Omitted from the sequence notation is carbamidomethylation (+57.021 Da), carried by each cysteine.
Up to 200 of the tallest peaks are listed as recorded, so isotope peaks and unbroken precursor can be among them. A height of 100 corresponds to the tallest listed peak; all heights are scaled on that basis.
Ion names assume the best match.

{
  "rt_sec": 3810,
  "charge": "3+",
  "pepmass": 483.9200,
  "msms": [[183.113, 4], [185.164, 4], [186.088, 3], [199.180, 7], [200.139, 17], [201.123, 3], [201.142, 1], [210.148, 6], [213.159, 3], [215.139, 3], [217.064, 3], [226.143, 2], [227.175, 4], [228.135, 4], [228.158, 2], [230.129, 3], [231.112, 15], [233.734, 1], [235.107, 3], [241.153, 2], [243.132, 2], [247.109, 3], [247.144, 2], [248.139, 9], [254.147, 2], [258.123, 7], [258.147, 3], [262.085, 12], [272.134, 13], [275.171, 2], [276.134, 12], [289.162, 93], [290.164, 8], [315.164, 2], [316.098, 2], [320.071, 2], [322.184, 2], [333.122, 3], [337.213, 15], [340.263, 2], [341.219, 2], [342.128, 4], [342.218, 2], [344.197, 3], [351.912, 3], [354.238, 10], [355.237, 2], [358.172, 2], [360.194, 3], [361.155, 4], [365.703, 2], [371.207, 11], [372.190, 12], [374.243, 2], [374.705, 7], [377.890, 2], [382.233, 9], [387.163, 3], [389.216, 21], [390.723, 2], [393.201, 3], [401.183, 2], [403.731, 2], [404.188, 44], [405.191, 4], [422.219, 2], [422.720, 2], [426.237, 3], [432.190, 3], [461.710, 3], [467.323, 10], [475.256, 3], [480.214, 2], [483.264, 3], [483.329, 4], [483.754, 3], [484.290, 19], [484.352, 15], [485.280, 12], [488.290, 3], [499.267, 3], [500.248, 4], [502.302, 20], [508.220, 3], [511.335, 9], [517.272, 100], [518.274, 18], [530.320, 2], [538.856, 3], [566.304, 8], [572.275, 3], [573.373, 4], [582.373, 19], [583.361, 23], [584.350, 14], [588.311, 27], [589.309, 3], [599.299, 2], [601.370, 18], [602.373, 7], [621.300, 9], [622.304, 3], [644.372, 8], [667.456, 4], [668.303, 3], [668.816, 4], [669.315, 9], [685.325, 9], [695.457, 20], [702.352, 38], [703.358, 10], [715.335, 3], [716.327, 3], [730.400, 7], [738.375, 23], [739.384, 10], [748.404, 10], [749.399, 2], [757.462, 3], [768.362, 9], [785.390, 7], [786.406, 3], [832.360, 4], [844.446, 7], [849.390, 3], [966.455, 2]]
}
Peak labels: 289.16 y2 +NR | 404.19 y3 +D | 517.27 y4 +L | 588.31 y5 +A | 702.35 y6 +N | 849.39 y7 +M(ox) | 276.13 b2 +QF | 389.22 b3 +I | 502.30 b4 +L | 601.37 b5 +V | 748.40 b6 +M(ox) | 272.13 y2-NH3 | 387.16 y3-NH3 | 499.27 y4-H2O | 500.25 y4-NH3 | 685.33 y6-NH3 | 785.39 y7-CH4SO | 832.36 y7-NH3 | 258.12 b2-H2O | 371.21 b3-H2O | 372.19 b3-NH3 | 583.36 b5-H2O | 584.35 b5-NH3 | 730.40 b6-H2O | 844.45 b7-H2O | 248.14 a2 | 573.37 a5 | 185.16 int LV-CO | 186.09 int NA | 199.18 int IL-CO | 213.16 int LV | 227.18 int IL | 247.11 int VM(ox) | 262.09 int M(ox)N | 333.12 int M(ox)NA | 360.19 int LVM(ox) | 361.16 int VM(ox)N | 374.24 int FIL | 432.19 int VM(ox)NA | 290.16 y2 M+1 | 405.19 y3 M+1 | 518.27 y4 M+1 | 589.31 y5 M+1 | 602.37 b5 M+1 | 703.36 y6 M+1
Best match: QFILVM(ox)NALDNR
Est. probability: 0.99
PTMs: oxidation on M6 | Molecular formula: C63H104N18O19S | Precursor mass error: -4.4 ppm | Bonds covered: 9 of 11 | Stretches of unproven order: Q1-F2, N11-R12

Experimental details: Biological source: Homo sapiens. Sample details: material: exosomes (extracellular vesicles) from AML blasts; clinical group: acute myeloid leukemia; method: LC-MS/MS, Q Exactive. Protease for the digest: trypsin. The peptide ions were fragmented by HCD.